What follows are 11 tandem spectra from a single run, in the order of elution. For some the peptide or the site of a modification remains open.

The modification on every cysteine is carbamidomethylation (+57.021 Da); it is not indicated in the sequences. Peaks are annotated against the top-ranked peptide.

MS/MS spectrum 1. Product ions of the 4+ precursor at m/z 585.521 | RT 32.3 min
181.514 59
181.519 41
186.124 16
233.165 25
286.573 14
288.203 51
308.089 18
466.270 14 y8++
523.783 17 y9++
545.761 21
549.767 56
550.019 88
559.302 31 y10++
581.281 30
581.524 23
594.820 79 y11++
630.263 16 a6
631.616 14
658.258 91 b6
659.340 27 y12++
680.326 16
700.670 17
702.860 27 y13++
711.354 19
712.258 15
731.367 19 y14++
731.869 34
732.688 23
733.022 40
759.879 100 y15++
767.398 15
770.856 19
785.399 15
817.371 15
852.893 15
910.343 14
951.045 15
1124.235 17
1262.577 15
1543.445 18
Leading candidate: NHEGGYYGGSEAADRLDSVVSR
Assignment confidence: highly likely, 90%
Theoretical neutral mass: 2338.0574 Da
Taxon: Chlamydomonas reinhardtii

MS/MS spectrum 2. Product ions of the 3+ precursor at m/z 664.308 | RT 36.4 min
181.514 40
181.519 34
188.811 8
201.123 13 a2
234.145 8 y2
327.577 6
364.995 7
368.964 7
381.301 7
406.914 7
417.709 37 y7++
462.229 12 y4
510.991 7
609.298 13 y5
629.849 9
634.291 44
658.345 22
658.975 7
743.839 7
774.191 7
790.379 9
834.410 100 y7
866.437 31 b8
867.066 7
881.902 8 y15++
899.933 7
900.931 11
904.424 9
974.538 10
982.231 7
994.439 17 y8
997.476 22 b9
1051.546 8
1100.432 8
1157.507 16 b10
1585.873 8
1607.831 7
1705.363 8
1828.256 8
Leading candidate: DIVTHSVNMCPQFNNSK
Assignment confidence: highly likely, 90%
Theoretical neutral mass: 1989.9037 Da

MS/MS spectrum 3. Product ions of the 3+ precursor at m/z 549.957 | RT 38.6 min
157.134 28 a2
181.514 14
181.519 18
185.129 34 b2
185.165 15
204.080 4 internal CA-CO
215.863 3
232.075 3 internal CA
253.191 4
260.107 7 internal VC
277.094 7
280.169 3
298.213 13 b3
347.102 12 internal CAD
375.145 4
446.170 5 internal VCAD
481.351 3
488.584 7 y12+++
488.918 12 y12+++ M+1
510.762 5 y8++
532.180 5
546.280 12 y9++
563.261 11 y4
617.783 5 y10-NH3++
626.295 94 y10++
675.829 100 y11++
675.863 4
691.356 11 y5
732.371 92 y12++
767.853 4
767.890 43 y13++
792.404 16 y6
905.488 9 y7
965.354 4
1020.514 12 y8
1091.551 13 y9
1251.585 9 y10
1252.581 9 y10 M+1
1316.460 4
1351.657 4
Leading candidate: LAIVCADLTKECVR
Assignment confidence: almost certain, 99%
Theoretical neutral mass: 1646.8484 Da
Taxon: Chlamydomonas reinhardtii

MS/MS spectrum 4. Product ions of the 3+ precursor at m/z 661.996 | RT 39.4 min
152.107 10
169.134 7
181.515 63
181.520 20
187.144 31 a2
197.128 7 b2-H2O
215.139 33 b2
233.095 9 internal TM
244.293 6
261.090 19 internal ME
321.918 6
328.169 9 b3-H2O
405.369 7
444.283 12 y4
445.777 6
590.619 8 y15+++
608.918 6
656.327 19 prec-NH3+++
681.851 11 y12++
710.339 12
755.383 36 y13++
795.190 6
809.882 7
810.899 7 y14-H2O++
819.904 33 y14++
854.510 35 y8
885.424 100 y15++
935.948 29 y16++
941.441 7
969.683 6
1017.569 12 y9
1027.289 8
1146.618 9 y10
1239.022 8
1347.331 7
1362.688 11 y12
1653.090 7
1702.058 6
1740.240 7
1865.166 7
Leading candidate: LTMEFSEEYPNKAPTVK
Assignment confidence: almost certain, 99%
Theoretical neutral mass: 1982.9659 Da
Taxon: Chlamydomonas reinhardtii

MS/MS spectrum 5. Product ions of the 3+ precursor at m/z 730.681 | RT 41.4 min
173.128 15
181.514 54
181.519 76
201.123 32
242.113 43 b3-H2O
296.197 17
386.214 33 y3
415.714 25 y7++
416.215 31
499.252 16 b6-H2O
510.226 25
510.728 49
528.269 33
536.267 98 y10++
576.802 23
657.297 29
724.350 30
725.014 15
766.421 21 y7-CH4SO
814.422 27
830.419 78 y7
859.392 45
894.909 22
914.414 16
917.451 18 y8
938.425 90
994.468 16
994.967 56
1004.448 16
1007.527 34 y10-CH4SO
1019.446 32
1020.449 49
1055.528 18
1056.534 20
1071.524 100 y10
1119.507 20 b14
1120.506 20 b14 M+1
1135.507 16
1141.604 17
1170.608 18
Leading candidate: ASTGTVGMGAASGAPGSPSLM(+15.99)PNR
Assignment confidence: about even, 60%

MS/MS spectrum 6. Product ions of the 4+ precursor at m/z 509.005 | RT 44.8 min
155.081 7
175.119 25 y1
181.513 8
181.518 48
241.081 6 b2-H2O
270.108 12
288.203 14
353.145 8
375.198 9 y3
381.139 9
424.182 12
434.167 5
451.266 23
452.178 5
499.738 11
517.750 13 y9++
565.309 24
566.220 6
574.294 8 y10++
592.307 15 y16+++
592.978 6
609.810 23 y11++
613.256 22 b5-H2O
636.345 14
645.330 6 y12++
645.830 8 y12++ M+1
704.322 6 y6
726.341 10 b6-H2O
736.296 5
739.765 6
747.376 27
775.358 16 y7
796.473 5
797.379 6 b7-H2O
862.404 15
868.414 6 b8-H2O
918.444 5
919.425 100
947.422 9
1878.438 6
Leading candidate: EETDRLAALMKAEAEAER
Assignment confidence: almost certain, 99%
Theoretical neutral mass: 2031.9895 Da
Taxon: Chlamydomonas reinhardtii

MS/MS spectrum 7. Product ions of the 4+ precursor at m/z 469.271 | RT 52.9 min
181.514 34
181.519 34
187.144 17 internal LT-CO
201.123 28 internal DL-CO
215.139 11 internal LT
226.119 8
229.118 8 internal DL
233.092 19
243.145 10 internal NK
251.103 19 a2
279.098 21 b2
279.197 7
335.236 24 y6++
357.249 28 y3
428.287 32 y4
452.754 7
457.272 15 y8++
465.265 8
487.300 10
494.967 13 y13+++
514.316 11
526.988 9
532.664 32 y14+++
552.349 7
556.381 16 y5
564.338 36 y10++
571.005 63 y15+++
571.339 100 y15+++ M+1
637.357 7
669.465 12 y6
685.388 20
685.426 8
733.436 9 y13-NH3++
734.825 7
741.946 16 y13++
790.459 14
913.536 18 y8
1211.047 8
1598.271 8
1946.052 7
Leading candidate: YDLNKLTLDELKAPLK
Assignment confidence: almost certain, 99%
Theoretical neutral mass: 1873.0561 Da
Taxon: Chlamydomonas reinhardtii

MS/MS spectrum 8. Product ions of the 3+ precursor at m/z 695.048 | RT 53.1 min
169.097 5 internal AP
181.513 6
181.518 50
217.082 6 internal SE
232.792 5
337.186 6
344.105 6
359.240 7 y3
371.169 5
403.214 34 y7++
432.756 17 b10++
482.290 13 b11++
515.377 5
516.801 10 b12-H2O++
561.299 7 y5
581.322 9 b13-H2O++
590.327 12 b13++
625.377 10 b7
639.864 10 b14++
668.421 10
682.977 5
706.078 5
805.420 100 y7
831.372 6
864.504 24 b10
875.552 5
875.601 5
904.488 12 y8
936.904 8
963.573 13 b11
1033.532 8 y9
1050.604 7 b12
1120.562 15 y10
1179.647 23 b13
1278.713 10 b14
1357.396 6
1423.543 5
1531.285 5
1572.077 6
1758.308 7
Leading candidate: RLVGAGAAPAVSEVPFSDALR
Assignment confidence: highly likely, 90%
Theoretical neutral mass: 2082.1222 Da
Taxon: Chlamydomonas reinhardtii

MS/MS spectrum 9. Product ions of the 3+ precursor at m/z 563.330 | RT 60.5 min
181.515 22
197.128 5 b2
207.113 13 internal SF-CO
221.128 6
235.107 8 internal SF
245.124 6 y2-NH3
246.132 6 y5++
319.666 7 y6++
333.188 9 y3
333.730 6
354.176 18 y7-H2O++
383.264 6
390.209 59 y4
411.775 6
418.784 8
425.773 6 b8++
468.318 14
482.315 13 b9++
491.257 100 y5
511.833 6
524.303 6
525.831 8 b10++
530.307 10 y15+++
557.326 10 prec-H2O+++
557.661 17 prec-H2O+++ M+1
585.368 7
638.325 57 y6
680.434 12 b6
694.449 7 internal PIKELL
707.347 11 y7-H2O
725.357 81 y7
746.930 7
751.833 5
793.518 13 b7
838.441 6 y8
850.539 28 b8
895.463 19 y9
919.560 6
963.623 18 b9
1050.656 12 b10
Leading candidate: VPIKELLGLSFTGASR
Assignment confidence: almost certain, 99%
Theoretical neutral mass: 1686.9669 Da
Taxon: Chlamydomonas reinhardtii

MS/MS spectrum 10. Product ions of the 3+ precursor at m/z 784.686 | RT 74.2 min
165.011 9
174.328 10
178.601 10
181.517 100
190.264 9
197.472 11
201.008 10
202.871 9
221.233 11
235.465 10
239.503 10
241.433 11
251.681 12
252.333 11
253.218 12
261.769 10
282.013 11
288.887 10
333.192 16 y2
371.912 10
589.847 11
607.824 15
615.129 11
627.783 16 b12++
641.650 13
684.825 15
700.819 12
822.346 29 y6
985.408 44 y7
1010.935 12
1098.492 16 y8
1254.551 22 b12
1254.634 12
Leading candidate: DPIHVMFGGGDQLYCDDVWK
Assignment confidence: about even, 60%

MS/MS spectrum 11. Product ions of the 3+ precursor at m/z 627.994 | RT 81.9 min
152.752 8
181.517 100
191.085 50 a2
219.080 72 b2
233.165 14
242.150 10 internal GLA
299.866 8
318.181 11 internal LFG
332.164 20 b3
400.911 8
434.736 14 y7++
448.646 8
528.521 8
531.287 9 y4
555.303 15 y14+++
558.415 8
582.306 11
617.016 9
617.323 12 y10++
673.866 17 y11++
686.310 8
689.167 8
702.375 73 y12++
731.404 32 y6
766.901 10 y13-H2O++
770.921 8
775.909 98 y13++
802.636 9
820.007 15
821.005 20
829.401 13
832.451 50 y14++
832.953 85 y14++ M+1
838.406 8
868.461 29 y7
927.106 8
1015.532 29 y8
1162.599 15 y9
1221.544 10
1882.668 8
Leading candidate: SMLFGLAFFHSIVQER
Assignment confidence: almost certain, 99%
Theoretical neutral mass: 1880.9607 Da

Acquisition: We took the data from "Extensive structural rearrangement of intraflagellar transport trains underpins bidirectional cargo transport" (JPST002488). The sample comes from Chlamydomonas reinhardtii. The study determines the structure of retrograde intraflagellar transport trains in Chlamydomonas cilia using cryo-electron tomography and in situ cross-linking mass spectrometry. Cilia from a temperature-sensitive dynein-2 mutant, shifted to the restrictive temperature to enrich retrograde trains, were cross-linked with DSSO during deciliation. Size-exclusion fractions of the digest were analysed by LC-MS in two independent preparations. Conditions of this sample: strain: CC-4422 (dhc1b-3, mt+); genotype: dhc1b-3 temperature-sensitive dynein-2 heavy chain mutant; material: cilia; treatment: 34 °C for 10 hours, in situ DSSO cross-linking; medium: Tris-acetate-phosphate (TAP); extract: DSSO cross-linked peptides, size exclusion chromatography fraction; fraction: SEC C4. The digesting enzyme was trypsin. Spectra from Orbitrap Eclipse.